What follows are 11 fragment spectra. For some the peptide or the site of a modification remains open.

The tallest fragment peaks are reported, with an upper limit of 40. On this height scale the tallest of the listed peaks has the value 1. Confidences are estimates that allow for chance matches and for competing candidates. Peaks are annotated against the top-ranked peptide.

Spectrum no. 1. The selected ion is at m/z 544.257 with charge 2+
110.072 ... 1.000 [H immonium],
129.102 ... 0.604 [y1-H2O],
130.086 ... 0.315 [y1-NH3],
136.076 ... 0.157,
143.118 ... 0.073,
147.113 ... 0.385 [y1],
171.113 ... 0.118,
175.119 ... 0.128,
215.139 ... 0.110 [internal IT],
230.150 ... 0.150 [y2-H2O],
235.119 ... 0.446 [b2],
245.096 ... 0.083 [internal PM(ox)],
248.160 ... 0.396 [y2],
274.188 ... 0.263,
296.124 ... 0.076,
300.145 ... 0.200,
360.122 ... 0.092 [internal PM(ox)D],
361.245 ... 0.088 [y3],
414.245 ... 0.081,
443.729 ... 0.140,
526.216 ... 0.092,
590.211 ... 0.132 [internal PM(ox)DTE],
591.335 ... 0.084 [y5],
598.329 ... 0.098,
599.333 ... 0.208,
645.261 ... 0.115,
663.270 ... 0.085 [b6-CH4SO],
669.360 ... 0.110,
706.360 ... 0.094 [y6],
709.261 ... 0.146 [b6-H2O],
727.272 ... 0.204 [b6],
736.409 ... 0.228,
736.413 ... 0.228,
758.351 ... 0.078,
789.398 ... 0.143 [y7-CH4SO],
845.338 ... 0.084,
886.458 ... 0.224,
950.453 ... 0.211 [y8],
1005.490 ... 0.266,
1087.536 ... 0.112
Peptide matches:
  HPM(ox)DTEITK - 0.99
Calculated mass: 1086.5016 Da

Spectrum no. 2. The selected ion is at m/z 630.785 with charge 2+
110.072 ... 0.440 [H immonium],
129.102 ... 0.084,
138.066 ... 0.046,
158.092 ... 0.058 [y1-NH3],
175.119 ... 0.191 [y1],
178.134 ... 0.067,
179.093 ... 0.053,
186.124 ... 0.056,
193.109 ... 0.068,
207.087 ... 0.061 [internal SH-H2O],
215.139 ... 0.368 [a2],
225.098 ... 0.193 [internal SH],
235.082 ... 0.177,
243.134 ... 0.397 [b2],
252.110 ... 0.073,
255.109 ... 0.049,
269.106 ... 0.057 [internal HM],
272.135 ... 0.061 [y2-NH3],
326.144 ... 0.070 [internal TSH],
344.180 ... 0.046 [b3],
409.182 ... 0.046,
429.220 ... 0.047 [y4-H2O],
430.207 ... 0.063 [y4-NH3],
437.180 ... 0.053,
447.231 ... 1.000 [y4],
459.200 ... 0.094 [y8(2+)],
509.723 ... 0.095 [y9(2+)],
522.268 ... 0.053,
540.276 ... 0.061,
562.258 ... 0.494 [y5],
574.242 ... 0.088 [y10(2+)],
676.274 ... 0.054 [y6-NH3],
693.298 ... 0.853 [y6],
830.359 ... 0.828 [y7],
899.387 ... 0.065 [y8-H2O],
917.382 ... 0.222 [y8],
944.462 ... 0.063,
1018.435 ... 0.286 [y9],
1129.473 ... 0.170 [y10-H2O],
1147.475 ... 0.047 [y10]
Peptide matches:
  IETSHMDGTNR - 0.99
Calculated mass: 1259.5564 Da

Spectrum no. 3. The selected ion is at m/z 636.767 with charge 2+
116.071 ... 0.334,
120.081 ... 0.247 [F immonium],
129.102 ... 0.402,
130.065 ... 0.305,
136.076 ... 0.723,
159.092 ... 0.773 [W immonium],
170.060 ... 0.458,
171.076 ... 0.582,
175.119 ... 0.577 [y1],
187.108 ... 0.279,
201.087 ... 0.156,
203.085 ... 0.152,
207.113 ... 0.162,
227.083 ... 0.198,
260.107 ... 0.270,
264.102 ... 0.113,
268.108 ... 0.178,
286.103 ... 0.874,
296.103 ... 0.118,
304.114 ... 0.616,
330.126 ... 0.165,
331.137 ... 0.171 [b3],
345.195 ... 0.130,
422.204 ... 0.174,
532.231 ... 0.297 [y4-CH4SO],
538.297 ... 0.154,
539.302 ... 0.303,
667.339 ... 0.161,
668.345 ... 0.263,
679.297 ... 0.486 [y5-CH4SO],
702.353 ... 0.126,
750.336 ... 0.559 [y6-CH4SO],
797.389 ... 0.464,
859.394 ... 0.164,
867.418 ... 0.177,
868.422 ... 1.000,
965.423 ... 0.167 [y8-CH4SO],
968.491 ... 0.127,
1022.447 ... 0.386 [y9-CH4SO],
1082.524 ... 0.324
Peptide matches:
  WGSQAFC(cam)NM(ox)R - 0.60

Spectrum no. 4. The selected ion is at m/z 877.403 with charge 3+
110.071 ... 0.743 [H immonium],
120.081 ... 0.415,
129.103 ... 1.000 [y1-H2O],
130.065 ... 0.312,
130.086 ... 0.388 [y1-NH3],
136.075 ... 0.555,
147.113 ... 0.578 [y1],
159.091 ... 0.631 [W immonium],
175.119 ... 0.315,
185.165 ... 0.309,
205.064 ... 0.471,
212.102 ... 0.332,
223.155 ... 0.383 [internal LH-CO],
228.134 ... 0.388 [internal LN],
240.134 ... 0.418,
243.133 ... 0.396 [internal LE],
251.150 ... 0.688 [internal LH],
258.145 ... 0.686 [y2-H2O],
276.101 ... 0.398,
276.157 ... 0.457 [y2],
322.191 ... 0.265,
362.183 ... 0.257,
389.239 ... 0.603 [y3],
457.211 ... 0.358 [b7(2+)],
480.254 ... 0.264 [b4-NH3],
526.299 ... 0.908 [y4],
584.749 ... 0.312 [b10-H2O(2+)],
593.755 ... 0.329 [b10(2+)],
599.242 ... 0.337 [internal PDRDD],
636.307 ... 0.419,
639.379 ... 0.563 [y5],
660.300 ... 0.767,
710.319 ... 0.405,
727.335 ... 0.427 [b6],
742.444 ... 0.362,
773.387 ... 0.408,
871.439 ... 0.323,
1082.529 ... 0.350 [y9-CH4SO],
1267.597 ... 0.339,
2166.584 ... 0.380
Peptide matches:
  KPDRDDWESGLNAM(ox)EC(cam)ALHLEK - 0.90
Calculated mass: 2629.1901 Da

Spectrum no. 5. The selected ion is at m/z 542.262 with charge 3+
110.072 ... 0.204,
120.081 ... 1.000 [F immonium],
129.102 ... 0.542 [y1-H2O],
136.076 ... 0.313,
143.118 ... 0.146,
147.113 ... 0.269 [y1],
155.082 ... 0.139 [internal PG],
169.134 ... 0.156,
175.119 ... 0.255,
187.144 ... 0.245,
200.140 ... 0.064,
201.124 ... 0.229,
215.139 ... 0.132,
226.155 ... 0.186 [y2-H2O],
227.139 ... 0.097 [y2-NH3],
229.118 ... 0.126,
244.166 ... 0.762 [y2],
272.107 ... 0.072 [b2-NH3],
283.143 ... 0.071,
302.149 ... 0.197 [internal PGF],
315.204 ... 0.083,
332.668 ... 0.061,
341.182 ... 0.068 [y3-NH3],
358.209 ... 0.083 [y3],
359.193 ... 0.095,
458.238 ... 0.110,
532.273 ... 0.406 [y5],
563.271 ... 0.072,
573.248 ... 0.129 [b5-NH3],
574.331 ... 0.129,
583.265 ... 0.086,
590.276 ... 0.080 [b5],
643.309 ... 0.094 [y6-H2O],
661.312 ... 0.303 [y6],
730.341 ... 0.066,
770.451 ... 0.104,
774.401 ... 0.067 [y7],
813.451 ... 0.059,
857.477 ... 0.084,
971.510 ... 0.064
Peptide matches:
  C(cam)KPGFFNLESSNPK - 0.99
Calculated mass: 1623.7715 Da

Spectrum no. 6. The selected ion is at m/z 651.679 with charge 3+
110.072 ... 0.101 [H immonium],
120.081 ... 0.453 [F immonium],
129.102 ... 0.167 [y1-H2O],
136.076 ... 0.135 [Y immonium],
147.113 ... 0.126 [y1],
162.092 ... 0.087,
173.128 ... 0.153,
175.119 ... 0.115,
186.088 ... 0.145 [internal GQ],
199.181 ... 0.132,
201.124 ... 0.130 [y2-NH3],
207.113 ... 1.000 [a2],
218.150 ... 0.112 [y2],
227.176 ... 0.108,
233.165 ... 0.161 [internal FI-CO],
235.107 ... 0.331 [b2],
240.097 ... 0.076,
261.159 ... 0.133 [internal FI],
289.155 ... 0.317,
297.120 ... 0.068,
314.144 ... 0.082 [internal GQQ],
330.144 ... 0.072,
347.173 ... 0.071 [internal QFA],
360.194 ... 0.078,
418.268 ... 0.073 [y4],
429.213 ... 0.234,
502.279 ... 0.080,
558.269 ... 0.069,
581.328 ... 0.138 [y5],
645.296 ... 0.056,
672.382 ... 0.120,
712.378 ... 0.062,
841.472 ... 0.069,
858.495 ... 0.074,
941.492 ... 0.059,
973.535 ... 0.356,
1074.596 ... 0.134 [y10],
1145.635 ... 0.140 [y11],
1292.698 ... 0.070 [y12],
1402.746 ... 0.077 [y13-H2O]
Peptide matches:
  SFIGQQFAVGSHIYSIAK - 0.90
Calculated mass: 1952.0156 Da

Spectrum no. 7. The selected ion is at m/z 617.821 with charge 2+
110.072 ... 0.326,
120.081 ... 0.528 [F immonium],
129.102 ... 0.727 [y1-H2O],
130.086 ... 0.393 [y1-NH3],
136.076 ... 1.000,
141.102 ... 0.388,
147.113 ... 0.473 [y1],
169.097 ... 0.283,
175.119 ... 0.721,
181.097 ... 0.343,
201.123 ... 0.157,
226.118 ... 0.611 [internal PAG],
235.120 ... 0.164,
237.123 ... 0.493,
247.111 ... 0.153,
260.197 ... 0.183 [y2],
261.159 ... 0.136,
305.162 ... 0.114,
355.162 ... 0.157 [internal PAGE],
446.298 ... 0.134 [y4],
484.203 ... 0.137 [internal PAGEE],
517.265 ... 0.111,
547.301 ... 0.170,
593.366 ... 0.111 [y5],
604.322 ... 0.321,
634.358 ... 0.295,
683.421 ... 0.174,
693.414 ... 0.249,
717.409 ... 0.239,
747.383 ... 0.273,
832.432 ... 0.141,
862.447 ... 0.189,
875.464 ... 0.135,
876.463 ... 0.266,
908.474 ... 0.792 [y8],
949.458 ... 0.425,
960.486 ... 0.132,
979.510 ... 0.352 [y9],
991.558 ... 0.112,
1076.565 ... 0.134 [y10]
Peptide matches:
  GTPAGEEFSVLK - 0.99
Calculated mass: 1233.6241 Da

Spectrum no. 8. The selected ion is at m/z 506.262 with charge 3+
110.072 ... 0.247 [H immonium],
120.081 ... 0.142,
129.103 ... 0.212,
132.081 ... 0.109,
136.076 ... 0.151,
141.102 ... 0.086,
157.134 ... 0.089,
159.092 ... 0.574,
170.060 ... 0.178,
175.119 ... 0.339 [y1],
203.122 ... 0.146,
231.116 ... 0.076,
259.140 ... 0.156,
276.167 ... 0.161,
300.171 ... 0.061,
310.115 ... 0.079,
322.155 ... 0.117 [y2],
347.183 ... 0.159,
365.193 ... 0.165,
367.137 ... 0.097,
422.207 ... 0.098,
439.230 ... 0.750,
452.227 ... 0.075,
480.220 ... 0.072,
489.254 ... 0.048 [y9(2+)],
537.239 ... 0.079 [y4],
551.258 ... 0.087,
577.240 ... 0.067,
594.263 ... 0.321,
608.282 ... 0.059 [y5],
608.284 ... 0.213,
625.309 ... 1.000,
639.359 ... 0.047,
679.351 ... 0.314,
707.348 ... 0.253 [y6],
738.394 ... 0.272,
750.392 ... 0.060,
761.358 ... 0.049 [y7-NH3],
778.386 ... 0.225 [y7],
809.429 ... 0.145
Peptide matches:
  SHIMAAKAVANTM(ox)R - 0.95
Calculated mass: 1515.7650 Da
Likely co-fragmented peptide: NLHGDGIALWYTR (3+, m/z 505.93): y2 276.17, b3 365.19, y3 439.23, b6 594.26, y4 625.31, y5 738.39, y6 809.43

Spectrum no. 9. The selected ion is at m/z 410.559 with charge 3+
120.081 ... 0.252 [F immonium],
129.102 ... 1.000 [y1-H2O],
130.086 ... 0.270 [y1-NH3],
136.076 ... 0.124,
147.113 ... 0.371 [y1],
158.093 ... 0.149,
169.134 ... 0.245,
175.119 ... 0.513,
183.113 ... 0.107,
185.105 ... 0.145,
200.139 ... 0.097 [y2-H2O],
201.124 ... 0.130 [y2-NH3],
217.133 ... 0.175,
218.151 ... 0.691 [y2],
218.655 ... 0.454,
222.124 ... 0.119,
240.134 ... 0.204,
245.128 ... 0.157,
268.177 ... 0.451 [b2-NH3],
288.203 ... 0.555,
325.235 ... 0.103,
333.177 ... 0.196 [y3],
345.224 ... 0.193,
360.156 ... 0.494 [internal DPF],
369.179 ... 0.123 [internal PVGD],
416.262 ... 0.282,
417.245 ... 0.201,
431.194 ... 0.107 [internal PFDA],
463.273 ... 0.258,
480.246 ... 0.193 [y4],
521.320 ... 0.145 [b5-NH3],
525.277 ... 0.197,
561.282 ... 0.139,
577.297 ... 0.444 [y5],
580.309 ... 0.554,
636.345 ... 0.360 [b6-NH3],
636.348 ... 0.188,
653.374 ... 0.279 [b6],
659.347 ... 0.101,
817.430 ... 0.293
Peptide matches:
  KRPVGDPFDAK - 0.99
Calculated mass: 1228.6564 Da

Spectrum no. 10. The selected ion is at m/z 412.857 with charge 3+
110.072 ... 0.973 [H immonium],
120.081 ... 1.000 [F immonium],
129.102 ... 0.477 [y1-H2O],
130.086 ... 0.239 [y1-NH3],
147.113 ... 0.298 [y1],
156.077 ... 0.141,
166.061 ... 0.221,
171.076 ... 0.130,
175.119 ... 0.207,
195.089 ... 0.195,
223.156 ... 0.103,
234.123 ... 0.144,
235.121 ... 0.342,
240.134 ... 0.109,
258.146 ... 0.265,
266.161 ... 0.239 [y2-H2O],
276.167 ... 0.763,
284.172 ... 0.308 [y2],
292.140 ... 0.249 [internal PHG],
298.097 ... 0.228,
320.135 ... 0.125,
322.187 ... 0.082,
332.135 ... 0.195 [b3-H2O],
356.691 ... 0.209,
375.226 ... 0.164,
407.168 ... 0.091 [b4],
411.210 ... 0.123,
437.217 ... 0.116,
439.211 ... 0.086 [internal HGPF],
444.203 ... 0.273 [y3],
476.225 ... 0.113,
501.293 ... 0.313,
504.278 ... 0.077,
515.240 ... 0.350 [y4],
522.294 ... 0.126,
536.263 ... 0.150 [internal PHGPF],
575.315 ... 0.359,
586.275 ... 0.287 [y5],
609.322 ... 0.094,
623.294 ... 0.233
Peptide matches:
  DPHGPFAAC(cam)HK - 0.99
Calculated mass: 1235.5506 Da

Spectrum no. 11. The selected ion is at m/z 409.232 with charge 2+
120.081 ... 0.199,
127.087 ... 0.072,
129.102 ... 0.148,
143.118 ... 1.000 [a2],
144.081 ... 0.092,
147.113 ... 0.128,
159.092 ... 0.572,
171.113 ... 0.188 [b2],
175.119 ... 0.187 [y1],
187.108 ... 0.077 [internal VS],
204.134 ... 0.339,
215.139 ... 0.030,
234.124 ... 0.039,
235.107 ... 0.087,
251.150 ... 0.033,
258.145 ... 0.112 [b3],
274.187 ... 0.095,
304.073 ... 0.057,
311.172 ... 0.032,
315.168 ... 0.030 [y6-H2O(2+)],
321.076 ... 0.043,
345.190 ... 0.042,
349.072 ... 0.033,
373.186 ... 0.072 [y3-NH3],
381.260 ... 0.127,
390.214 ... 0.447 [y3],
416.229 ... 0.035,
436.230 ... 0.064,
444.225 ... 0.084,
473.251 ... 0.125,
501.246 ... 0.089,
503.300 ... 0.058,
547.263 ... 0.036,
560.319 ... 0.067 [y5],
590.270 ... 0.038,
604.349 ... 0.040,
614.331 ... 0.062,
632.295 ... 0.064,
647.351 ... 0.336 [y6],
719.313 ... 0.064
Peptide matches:
  AVSLGQSR - 0.60
  AVSGLQSR - 0.15

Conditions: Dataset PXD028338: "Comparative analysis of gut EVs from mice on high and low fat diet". The biological material was derived from Mus musculus. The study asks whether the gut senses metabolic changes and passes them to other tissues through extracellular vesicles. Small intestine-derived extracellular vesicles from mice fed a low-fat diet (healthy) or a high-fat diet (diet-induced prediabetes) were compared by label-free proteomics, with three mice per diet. Sample conditions: material: small intestine-derived extracellular vesicles; treatment: high-fat diet; extract: ultracentrifugation and sucrose cushion EV pellet. Digest: trypsin. Source instrument: Q Exactive HF.